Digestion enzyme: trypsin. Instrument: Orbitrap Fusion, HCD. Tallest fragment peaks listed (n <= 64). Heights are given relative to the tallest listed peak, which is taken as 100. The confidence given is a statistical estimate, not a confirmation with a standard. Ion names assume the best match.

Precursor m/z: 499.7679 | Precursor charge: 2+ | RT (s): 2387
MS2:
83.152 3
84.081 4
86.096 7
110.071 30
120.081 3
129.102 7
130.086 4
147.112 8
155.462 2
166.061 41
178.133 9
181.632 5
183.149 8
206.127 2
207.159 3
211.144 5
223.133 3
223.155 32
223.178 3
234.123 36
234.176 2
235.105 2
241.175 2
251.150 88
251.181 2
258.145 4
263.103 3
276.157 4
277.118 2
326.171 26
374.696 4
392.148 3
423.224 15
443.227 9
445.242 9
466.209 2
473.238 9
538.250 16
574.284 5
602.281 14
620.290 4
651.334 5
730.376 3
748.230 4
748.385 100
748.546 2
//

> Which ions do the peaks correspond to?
{"84.081": "imm. K-NH3", "86.096": "imm. L/I", "110.071": "imm. H", "120.081": "imm. F", "129.102": "y1-H2O", "130.086": "y1-NH3", "147.112": "y1", "183.149": "int(PI-CO)", "211.144": "int(PI)", "223.155": "a2", "251.150": "b2", "258.145": "y2-H2O", "263.103": "int(DF)", "276.157": "y2", "277.118": "int(FE)", "326.171": "y5++", "374.696": "y6++", "392.148": "int(DFE)", "423.224": "y3", "443.227": "y7++", "473.238": "int(PIDF)", "538.250": "y4", "602.281": "int(PIDFE)", "651.334": "y5", "730.376": "y6-H2O", "748.385": "y6"}

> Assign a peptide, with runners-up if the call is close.
LHPIDFEK (99%)

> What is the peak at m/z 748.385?
m/z 748.385 is identified as y6, representing the last 6 residues (PIDFEK), charge 1+.

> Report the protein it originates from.
Uroporphyrinogen decarboxylase 1, chloroplastic (HEME1, Q93ZB6), residues 165 to 172 (other genes whose proteins hold it: 2).

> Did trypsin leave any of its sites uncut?
It has none.

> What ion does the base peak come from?
What appears at m/z 748.385 is y6, namely the last 6 residues (PIDFEK), charge 1+.